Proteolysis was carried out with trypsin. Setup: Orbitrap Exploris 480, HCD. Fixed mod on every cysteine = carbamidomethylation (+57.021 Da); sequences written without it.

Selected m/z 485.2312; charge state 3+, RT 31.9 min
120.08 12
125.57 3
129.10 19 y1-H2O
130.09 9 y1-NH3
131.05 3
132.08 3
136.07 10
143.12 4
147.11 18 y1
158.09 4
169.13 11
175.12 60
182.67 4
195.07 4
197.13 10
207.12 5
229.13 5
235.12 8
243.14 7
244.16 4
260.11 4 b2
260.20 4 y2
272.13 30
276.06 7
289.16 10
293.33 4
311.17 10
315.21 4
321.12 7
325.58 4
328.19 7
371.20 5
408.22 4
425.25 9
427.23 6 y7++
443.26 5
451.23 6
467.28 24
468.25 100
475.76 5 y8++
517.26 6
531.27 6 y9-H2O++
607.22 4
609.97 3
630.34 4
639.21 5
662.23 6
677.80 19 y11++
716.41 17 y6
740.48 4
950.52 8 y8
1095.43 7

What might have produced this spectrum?
VCDEPHPDLMIK
Match probability: 99%